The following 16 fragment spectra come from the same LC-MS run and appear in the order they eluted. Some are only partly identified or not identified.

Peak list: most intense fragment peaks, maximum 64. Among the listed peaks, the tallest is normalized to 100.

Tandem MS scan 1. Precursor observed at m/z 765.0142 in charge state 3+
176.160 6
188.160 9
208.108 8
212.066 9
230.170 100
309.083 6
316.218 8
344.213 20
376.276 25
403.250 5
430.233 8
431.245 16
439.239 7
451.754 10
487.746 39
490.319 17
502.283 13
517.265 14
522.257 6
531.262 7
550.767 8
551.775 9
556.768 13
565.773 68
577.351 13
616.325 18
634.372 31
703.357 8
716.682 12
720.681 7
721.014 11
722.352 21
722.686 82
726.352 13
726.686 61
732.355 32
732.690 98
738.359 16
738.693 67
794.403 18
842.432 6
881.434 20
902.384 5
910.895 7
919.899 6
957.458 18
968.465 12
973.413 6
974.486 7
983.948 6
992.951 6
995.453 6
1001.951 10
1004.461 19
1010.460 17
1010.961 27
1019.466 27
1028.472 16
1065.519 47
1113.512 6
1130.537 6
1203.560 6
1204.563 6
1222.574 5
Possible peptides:
* (+229.16)-NSANSRDSS(+79.97)PSSC(+57.02)GSNK(+229.16) (85%)
* (+229.16)-NSANSRDS(+79.97)SPSSC(+57.02)GSNK(+229.16) (15%)
Theoretical neutral mass: 2292.0207 Da
Explained intensity: 46%
Cleavages seen: 16 of 16
Protein match: Uncharacterized protein (PF3D7_0813100, Q8IAW6)
Taxon: Plasmodium falciparum
Matched peaks for the leading candidate:
230.170 intact tag
316.218 a1
344.213 b1
376.276 y1
403.250 a2
430.233 b6++
431.245 b2
487.746 b7++
490.319 y2
502.283 b3
522.257 b8-H2O++
531.262 b8++
565.773 b9-H3PO4++
577.351 y3
616.325 b4
634.372 y4
703.357 b5
732.355 precursor-H3PO4+++
794.403 y5
842.432 b6-NH3
881.434 y6
957.458 b7-NH3
968.465 y7
974.486 b7
1065.519 y8
1130.537 b9-H3PO4

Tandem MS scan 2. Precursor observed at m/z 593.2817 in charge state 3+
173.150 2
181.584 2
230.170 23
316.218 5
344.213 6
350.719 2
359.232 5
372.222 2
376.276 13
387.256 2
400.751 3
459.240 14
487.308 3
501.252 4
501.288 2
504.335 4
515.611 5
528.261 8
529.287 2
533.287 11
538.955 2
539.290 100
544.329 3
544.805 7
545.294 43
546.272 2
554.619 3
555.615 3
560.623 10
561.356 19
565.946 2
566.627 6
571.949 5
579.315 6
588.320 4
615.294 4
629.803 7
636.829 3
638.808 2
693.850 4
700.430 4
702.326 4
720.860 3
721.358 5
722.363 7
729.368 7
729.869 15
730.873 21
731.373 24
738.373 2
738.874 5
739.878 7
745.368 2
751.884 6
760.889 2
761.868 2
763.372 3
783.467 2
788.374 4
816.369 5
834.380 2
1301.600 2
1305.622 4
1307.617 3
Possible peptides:
* (+229.16)-NDSS(+79.97)SNM(+15.99)RGQK(+229.16) (80%)
* (+229.16)-NDS(+79.97)SSNM(+15.99)RGQK(+229.16) (10%)
Protein match: RNA-binding protein, putative (PF3D7_1110400, Q8IIQ7)
Taxon: Plasmodium falciparum
Matched peaks for the leading candidate:
230.170 intact tag
316.218 a1
344.213 b1
350.719 y4-NH3++
359.232 y4++
376.276 y1
459.240 b2
487.308 y2-NH3
501.288 y7-CH4SO++
504.335 y2
528.261 b3-H2O
533.287 y7++
544.329 y3-NH3
546.272 b3
560.623 precursor-H3PO4+++
561.356 y3
571.949 precursor-CH4SO+++
615.294 b4-H3PO4
700.430 y4-NH3
702.326 b5-H3PO4
816.369 b6-H3PO4
1301.600 y9-H2O

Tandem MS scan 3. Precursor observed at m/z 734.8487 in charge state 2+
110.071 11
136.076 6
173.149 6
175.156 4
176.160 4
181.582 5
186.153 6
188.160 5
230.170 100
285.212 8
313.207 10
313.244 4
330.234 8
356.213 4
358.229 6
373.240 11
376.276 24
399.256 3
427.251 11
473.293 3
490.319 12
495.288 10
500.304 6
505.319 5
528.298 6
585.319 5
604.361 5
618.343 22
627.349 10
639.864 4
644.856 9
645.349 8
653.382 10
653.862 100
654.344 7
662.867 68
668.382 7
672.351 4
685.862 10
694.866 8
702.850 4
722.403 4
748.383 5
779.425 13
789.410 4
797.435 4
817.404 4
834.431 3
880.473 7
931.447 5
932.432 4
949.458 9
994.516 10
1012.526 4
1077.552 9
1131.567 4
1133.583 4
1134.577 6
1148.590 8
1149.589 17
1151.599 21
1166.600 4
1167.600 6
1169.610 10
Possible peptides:
* (+229.16)-M(+15.99)NTGS(+79.97)YNK(+229.16) (75%)
* (+229.16)-M(+15.99)NT(+79.97)GSYNK(+229.16) (15%)
Protein match: Uncharacterized protein (PF3D7_0930800, C0H577)
Taxon: Plasmodium falciparum
Matched peaks for the leading candidate:
136.076 imm Y
230.170 intact tag
376.276 y1
427.251 b2-CH4SO
473.293 y2-NH3
490.319 y2
528.298 b3-CH4SO
585.319 b4-CH4SO
653.382 y3
685.862 precursor-H3PO4++
702.850 precursor-CH4SO++
722.403 y4-H3PO4
779.425 y5-H3PO4
880.473 y6-H3PO4
994.516 y7-H3PO4

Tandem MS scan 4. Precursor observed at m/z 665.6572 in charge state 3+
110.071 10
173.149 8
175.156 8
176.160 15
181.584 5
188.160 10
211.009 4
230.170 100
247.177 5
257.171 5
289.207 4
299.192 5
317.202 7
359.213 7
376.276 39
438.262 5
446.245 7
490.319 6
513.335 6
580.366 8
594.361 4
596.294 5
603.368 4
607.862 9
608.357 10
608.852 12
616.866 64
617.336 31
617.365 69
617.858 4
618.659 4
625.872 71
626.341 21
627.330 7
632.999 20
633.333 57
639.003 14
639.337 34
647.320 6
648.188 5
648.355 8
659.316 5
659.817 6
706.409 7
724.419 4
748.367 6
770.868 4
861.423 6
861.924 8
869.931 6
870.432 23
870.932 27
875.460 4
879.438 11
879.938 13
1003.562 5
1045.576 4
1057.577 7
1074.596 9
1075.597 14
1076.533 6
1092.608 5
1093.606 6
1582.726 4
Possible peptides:
* (+229.16)-SESGGTTGERGS(+79.97)GFK(+229.16) (55%)
* (+229.16)-SESGGTT(+79.97)GERGSGFK(+229.16) (35%)
* something else (10%)
Protein match: High mobility group protein B3, putative (PF3D7_1205800, Q8I5Y7)
Taxon: Plasmodium falciparum
Matched peaks for the leading candidate:
230.170 intact tag
289.207 a1
317.202 b1
376.276 y1
446.245 b2
580.366 y3
596.294 b10++
632.999 precursor-H3PO4+++
647.320 b5
659.316 b12-H3PO4++
659.817 b12-H3PO4++ iso1
706.409 y5-H3PO4
748.367 b6

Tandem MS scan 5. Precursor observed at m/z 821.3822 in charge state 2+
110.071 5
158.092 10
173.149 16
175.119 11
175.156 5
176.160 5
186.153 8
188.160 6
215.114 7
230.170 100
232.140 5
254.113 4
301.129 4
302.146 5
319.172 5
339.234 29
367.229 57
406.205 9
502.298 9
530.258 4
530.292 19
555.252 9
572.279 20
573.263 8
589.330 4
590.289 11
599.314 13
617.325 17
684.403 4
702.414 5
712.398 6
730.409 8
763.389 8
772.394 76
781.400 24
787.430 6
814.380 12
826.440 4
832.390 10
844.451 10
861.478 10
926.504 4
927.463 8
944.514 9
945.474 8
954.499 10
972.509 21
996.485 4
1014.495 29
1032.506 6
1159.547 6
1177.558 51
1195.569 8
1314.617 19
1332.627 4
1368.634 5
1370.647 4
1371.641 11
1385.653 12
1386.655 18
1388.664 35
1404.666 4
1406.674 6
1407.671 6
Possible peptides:
* (+229.16)-HYSLGGQPS(+79.97)SSGR (95%)
Theoretical neutral mass: 1640.7511 Da
Explained intensity: 66%
Cleavages seen: 11 of 12
Protein match: Uncharacterized protein (PF3D7_0702500, Q8IC42)
Taxon: Plasmodium falciparum
Matched peaks:
110.071 imm H
158.092 y1-NH3
175.119 y1
215.114 y2-NH3
230.170 intact tag
232.140 y2
302.146 y3-NH3
319.172 y3
339.234 a1
367.229 b1
406.205 y4
502.298 a2
530.292 b2
572.279 y6-H3PO4
589.330 a3
599.314 b3-H2O
617.325 b3
702.414 a4
712.398 b4-H2O
730.409 b4
772.394 precursor-H3PO4++
787.430 b5
814.380 y9-H3PO4
826.440 b6-H2O
844.451 b6
927.463 y10-H3PO4
944.514 a7
954.499 b7-H2O
972.509 b7
1014.495 y11-H3PO4
1177.558 y12-H3PO4

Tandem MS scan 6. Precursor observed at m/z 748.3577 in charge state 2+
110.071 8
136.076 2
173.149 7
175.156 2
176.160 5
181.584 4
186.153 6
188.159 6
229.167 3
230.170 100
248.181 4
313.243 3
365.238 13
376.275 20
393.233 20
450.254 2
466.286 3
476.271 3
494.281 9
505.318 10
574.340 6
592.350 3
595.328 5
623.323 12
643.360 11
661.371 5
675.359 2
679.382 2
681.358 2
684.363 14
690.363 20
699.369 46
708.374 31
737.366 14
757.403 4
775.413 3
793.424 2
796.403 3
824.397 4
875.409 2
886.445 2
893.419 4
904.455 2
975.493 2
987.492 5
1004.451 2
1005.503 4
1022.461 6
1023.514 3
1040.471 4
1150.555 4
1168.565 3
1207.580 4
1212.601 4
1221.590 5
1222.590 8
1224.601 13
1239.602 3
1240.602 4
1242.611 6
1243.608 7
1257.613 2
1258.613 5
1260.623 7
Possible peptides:
* (+229.16)-YTENSS(+79.97)EK(+229.16) (90%)
* (+229.16)-YTENS(+79.97)SEK(+229.16) (10%)
Theoretical neutral mass: 1494.7009 Da
Explained intensity: 55%
Cleavages seen: 7 of 7
Protein match: Btz domain-containing protein (PF3D7_1415400, Q8ILU2)
Taxon: Plasmodium falciparum
Matched peaks for the leading candidate:
136.076 imm Y
230.170 intact tag
365.238 a1
376.275 y1
393.233 b1
466.286 a2
476.271 b2-H2O
494.281 b2
505.318 y2
574.340 y3-H3PO4
595.328 a3
623.323 b3
661.371 y4-H3PO4
699.369 precursor-H3PO4++
737.366 b4
775.413 y5-H3PO4
796.403 a5
824.397 b5
893.419 b6-H3PO4
904.455 y6-H3PO4
1005.503 y7-H3PO4
1022.461 b7-H3PO4

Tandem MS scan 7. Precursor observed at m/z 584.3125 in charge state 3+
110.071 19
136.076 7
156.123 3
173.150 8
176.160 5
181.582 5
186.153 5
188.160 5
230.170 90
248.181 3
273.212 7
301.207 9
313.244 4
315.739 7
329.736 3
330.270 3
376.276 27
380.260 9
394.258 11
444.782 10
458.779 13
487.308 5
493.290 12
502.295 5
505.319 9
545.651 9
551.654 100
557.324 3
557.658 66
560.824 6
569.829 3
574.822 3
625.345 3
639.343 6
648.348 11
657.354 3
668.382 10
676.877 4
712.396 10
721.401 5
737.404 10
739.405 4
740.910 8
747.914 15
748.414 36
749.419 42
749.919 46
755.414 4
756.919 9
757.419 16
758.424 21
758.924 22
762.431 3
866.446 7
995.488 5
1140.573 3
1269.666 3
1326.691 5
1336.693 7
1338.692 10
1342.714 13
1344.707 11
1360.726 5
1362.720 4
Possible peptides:
* (+229.16)-AK(+229.16)EES(+79.97)YEK(+229.16) (99%)
Theoretical neutral mass: 1749.9159 Da
Explained intensity: 40%
Cleavages seen: 7 of 7
Protein match: U3 small nucleolar ribonucleoprotein protein MPP10, putative (PF3D7_1027100, Q8IJD2)
Taxon: Plasmodium falciparum
Matched peaks:
136.076 imm Y
230.170 intact tag
273.212 a1
301.207 b1
329.736 b2++
376.276 y1
394.258 b3++
458.779 b4++
487.308 y2-H2O
493.290 b5-H3PO4++
505.319 y2
551.654 precursor-H3PO4+++
574.822 b6-H3PO4++
639.343 b7-H3PO4++
668.382 y3
676.877 y7-H3PO4++
737.404 y4-H3PO4
866.446 y5-H3PO4
995.488 y6-H3PO4

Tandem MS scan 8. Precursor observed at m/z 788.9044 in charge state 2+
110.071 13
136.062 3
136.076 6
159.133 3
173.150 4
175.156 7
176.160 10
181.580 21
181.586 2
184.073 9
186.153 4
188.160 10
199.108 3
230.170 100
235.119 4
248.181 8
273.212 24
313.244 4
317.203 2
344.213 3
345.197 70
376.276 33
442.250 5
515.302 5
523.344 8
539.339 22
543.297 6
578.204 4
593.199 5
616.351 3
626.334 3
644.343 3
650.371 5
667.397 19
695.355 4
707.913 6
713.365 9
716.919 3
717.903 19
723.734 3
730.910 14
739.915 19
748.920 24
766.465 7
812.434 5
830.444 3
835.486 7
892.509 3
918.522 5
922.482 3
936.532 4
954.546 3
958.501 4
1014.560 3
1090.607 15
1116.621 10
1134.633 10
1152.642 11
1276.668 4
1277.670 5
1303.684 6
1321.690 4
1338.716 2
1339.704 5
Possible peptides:
* (+229.16)-DPTTS(+79.97)VQYK(+229.16) (98%)
Theoretical neutral mass: 1575.7951 Da
Explained intensity: 53%
Cleavages seen: 8 of 8
Protein match: Uncharacterized protein (PF3D7_1312800, Q8IEJ4)
Taxon: Plasmodium falciparum
Matched peaks:
136.076 imm Y
230.170 intact tag
317.203 a1
345.197 b1
376.276 y1
442.250 b2
515.302 a3
539.339 y2
543.297 b3
616.351 a4
626.334 b4-H2O
644.343 b4
650.371 y3-NH3
667.397 y3
713.365 b5-H3PO4
739.915 precursor-H3PO4++
766.465 y4
812.434 b6-H3PO4
835.486 y5-H3PO4
936.532 y6-H3PO4
1134.633 y8-H3PO4

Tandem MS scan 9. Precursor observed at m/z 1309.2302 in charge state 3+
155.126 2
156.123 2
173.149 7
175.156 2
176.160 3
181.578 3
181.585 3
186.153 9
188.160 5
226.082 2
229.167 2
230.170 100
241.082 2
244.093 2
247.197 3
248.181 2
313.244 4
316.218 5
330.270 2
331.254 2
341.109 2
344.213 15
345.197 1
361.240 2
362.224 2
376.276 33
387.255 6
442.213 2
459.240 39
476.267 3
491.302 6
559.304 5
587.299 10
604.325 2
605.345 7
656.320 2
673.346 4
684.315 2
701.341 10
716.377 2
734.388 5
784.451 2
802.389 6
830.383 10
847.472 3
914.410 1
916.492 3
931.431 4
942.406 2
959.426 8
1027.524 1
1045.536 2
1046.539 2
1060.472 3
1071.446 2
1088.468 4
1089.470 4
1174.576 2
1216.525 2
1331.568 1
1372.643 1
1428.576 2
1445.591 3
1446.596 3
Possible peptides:
* (+229.16)-NDQNEEEQNDEPTNK(+229.16)NS(+79.97)EEES(+79.97)IENDK(+229.16) (65%)
* (+229.16)-NDQNEEEQNDEPT(+79.97)NK(+229.16)NSEEES(+79.97)IENDK(+229.16) (30%)
Protein match: Uncharacterized protein (PF3D7_0530000, Q8I3G7)
Taxon: Plasmodium falciparum
Matched peaks for the leading candidate:
230.170 intact tag
244.093 internal DQ
316.218 a1
344.213 b1
376.276 y1
442.213 b2-NH3
459.240 b2
491.302 y2
559.304 a3
587.299 b3
605.345 y3
673.346 a4
684.315 b4-NH3
701.341 b4
716.377 y4-H2O
734.388 y4
784.451 internal PTNK(+229.16)N
802.389 a5
830.383 b5
847.472 y5
916.492 y6-H3PO4
931.431 a6
942.406 b6-NH3
959.426 b6
1045.536 y7-H3PO4
1046.539 y7-H3PO4 iso1
1060.472 a7
1071.446 b7-NH3
1088.468 b7
1089.470 b7 iso1
1174.576 y8-H3PO4
1216.525 b8
1428.576 b10-NH3
1445.591 b10
1446.596 b10 iso1

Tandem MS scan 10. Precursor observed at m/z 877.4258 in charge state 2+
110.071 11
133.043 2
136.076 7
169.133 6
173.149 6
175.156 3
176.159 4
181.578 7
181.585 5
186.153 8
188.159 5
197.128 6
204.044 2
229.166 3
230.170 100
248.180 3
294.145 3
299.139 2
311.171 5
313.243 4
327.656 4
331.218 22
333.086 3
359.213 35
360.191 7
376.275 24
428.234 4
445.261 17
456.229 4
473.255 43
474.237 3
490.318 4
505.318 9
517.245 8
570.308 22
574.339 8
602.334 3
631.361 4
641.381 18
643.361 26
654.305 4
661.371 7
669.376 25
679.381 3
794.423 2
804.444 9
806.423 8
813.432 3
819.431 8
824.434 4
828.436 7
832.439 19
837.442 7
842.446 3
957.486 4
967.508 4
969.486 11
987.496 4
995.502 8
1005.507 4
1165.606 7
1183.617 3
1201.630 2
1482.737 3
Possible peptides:
* (+229.16)-ENPVYYSS(+79.97)EK(+229.16) (95%)
Theoretical neutral mass: 1752.8377 Da
Explained intensity: 69%
Cleavages seen: 8 of 9
Protein match: non-specific serine/threonine protein kinase (PF3D7_0805700, C0H4R8)
Taxon: Plasmodium falciparum
Matched peaks:
136.076 imm Y
169.133 internal PV-CO
197.128 internal PV
230.170 intact tag
311.171 internal NPV
331.218 a1
359.213 b1
360.191 internal PVY
376.275 y1
445.261 a2
456.229 b2-NH3
473.255 b2
474.237 internal NPVY
505.318 y2
570.308 b3
574.339 y3-H3PO4
641.381 a4
654.305 y3-H2O
661.371 y4-H3PO4
669.376 b4
804.444 a5
824.434 y5-H3PO4
828.436 precursor-H3PO4++
832.439 b5
967.508 a6
987.496 y6-H3PO4
995.502 b6
1183.617 y8-H3PO4

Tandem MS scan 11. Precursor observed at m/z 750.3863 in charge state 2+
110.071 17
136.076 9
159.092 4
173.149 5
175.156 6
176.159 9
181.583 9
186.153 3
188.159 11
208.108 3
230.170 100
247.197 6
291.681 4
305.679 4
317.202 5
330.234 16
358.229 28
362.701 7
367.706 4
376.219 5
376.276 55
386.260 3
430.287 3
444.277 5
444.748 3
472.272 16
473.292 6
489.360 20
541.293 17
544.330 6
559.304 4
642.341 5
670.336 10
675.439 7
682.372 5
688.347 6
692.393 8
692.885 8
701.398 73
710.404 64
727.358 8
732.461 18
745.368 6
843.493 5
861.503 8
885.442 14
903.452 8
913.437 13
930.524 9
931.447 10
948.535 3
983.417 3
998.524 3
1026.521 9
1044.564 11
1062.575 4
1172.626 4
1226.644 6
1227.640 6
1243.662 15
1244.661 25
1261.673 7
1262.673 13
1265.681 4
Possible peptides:
* (+229.16)-QNS(+79.97)EGWIK(+229.16) (99%)
Theoretical neutral mass: 1498.7587 Da
Explained intensity: 55%
Cleavages seen: 7 of 7
Protein match: START domain-containing protein (PF3D7_0911100, Q8I341)
Taxon: Plasmodium falciparum
Matched peaks:
159.092 imm W
230.170 intact tag
330.234 a1
358.229 b1
376.276 y1
444.277 a2
472.272 b2
489.360 y2
541.293 b3-H3PO4
670.336 b4-H3PO4
675.439 y3
701.398 precursor-H3PO4++
727.358 b5-H3PO4
732.461 y4
843.493 y5-H2O
861.503 y5
913.437 b6-H3PO4
930.524 y6-H3PO4
1026.521 b7-H3PO4
1044.564 y7-H3PO4

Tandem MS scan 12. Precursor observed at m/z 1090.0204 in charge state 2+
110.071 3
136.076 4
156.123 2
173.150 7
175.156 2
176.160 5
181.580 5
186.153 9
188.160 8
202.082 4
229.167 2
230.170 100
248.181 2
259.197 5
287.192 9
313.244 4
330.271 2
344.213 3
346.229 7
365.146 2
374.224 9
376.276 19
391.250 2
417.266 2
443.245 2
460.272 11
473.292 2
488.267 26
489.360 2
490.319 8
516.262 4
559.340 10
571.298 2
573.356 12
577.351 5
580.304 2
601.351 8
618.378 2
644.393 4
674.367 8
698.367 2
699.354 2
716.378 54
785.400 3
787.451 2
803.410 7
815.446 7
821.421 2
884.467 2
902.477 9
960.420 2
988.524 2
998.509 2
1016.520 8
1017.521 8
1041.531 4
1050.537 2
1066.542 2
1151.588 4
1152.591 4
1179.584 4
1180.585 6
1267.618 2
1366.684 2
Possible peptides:
* (+229.16)-GSNIDVSNYVEDS(+79.97)NK(+229.16) (50%)
* (+229.16)-GSNIDVSNY(+79.97)VEDSNK(+229.16) (45%)
Protein match: Uncharacterized protein (PF3D7_0703900, A0A143ZY62)
Taxon: Plasmodium falciparum
Matched peaks for the leading candidate:
136.076 imm Y
202.082 internal SN
230.170 intact tag
259.197 a1
287.192 b1
346.229 a2
365.146 internal SNY
374.224 b2
376.276 y1
460.272 a3
473.292 y2-NH3
488.267 b3
490.319 y2
559.340 y3-H3PO4
573.356 a4
601.351 b4
674.367 y4-H3PO4
698.367 b5-H2O
699.354 b5-NH3
716.378 b5
787.451 a6
803.410 y5-H3PO4
815.446 b6
884.467 b7-H2O
902.477 b7
988.524 a8
998.509 b8-H2O
1016.520 b8
1017.521 b8 iso1
1151.588 a9
1152.591 a9 iso1
1179.584 b9

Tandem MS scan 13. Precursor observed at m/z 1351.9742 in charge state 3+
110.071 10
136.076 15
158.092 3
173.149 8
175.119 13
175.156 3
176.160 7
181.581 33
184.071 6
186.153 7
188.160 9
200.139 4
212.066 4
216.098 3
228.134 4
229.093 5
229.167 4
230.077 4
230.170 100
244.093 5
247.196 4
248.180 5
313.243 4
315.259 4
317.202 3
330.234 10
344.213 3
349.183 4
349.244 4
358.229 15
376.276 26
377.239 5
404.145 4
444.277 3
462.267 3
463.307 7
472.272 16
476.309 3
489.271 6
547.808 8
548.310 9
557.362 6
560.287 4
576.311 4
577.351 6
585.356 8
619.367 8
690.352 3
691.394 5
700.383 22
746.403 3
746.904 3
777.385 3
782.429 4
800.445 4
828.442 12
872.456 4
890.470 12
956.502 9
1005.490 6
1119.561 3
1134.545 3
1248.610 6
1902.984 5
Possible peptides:
* (+229.16)-QNIDQQYEINNSYDVIS(+79.97)NDK(+229.16)EDISNNLSSR (80%)
* (+229.16)-QNIDQQYEINNS(+79.97)YDVISNDK(+229.16)EDISNNLSSR (10%)
* (+229.16)-QNIDQQYEINNSY(+79.97)DVISNDK(+229.16)EDISNNLSSR (5%)
Protein match: Basal complex transmembrane protein 2 (PF3D7_0704100, C0H4K4)
Taxon: Plasmodium falciparum
Matched peaks for the leading candidate:
136.076 imm Y
158.092 y1-NH3
175.119 y1
230.170 intact tag
330.234 a1
349.183 y3
358.229 b1
444.277 a2
462.267 y4
472.272 b2
557.362 a3
576.311 y5
585.356 b3
690.352 y6
700.383 b4
746.403 y11++
746.904 y11++ iso1
777.385 y7
800.445 a5
828.442 b5
872.456 y8-H2O
890.470 y8
956.502 b6
1005.490 y9
1119.561 b7
1134.545 y10
1248.610 b8
1902.984 y15-H3PO4

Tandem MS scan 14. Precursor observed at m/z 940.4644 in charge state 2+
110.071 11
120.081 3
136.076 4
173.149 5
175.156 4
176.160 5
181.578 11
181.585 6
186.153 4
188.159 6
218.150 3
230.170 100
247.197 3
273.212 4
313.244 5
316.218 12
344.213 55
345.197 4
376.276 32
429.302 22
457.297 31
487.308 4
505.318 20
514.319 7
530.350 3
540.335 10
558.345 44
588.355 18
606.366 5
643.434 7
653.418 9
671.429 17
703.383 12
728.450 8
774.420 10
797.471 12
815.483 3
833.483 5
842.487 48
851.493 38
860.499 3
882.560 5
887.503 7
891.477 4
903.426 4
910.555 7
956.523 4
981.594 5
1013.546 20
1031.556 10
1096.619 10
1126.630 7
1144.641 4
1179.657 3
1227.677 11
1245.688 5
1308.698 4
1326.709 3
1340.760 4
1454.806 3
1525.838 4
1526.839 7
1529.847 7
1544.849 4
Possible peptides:
* (+229.16)-NITIGS(+79.97)LADT(+79.97)EK(+229.16) (99%)
Theoretical neutral mass: 1878.9147 Da
Explained intensity: 61%
Cleavages seen: 7 of 11
Protein match: Uncharacterized protein (PF3D7_1227700, Q8I5E1)
Taxon: Plasmodium falciparum
Matched peaks:
230.170 intact tag
316.218 a1
344.213 b1
376.276 y1
429.302 a2
457.297 b2
487.308 y2-H2O
505.318 y2
530.350 a3
540.335 b3-H2O
558.345 b3
588.355 y3-H3PO4
643.434 a4
653.418 b4-H2O
671.429 b4
703.383 y4-H3PO4
728.450 b5
774.420 y5-H3PO4
797.471 b6-H3PO4
887.503 y6-H3PO4
891.477 precursor-H3PO4++
910.555 b7-H3PO4
981.594 b8-H3PO4
1096.619 b9-H3PO4

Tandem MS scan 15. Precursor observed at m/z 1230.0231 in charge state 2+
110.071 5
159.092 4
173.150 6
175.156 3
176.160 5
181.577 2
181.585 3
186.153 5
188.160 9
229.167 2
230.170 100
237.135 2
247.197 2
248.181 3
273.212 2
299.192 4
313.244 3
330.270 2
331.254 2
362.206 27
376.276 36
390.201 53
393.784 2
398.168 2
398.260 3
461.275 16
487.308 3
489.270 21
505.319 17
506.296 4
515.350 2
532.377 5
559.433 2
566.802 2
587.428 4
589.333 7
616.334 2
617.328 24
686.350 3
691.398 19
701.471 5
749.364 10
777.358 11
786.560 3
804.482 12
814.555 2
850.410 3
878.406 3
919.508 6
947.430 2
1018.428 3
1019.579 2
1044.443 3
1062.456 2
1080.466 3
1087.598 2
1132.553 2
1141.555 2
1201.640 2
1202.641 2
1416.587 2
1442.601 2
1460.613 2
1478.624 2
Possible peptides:
* (+229.16)-C(+57.02)VQC(+57.02)TS(+79.97)DNS(+79.97)VDIWEK(+229.16) (95%)
Theoretical neutral mass: 2458.0353 Da
Explained intensity: 76%
Cleavages seen: 10 of 14
Protein match: CLU central domain-containing protein (PF3D7_0908500, C0H527)
Taxon: Plasmodium falciparum
Matched peaks:
159.092 imm W
230.170 intact tag
362.206 a1
376.276 y1
390.201 b1
461.275 a2
487.308 y2-H2O
489.270 b2
505.319 y2
589.333 a3
617.328 b3
691.398 y3
749.364 a4
777.358 b4
804.482 y4
850.410 a5
878.406 b5
919.508 y5
947.430 b6-H3PO4
1062.456 b7-H3PO4
1087.598 y7-H3PO4
1201.640 y8-H3PO4
1202.641 y8-H3PO4 iso1

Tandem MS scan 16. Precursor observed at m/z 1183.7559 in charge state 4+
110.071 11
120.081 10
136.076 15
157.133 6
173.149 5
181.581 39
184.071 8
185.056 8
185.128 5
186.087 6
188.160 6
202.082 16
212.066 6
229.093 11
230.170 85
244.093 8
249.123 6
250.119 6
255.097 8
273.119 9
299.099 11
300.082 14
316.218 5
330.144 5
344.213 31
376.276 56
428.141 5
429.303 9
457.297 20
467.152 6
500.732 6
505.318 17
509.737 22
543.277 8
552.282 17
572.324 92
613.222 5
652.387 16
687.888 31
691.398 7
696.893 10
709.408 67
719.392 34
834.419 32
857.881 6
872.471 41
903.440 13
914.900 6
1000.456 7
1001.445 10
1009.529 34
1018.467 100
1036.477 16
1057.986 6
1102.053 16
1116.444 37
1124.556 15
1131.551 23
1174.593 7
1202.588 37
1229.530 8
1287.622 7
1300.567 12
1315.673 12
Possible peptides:
* (+229.16)-NLDFDS(+79.97)DIAISNANNESNNYLTANS(+79.97)DNEYDHYGFEK(+229.16) (85%)
* something else (15%)
Theoretical neutral mass: 4731.0005 Da
Explained intensity: 77%
Cleavages seen: 16 of 35
Protein match: GTPase-activating protein, putative (PF3D7_1114200, Q8IIL9)
Taxon: Plasmodium falciparum
Matched peaks:
110.071 imm H
120.081 imm F
136.076 imm Y
157.133 internal IA-CO
184.071 internal SN-H2O
185.128 internal IA
186.087 internal NA
202.082 internal SN
229.093 internal NN
230.170 intact tag
244.093 internal NE
273.119 internal SNA
316.218 a1
344.213 b1
376.276 y1
429.303 a2
457.297 b2
467.152 internal S(+79.97)DIA
505.318 y2
572.324 b3
652.387 y3
691.398 y4-H2O
709.408 y4
719.392 b4
834.419 b5
857.881 y12-H3PO4++
872.471 y5
903.440 b6-H3PO4
914.900 y13-H3PO4++
1009.529 y6
1018.467 b7-H3PO4
1116.444 b7
1124.556 y7
1131.551 b8-H3PO4
1202.588 b9-H3PO4
1229.530 b8
1287.622 y8
1300.567 b9
1315.673 b10-H3PO4

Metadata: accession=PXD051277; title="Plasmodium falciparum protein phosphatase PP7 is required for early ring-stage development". Species: Plasmodium falciparum 3D7. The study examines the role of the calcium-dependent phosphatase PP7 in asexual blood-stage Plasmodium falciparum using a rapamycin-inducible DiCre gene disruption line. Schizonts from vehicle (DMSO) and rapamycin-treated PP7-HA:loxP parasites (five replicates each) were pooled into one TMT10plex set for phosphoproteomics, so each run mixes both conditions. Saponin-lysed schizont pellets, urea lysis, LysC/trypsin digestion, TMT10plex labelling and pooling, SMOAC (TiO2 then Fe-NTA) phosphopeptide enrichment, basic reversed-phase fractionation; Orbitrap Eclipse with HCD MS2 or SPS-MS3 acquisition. Sample conditions: strain: 3D7 DiCre PP7-HA:loxP; material: schizonts (saponin-lysed parasite pellet); medium: RPMI 1640 with Albumax II in human erythrocytes; extract: SMOAC phosphopeptide enrichment, basic reversed-phase fractionation; tmt channels: vehicle (DMSO) vs rapamycin-induced PP7 disruption, 5 each; fraction: fraction 4. The proteins had been digested by trypsin. The instrument in this experiment was Orbitrap Eclipse; ions were fragmented by HCD.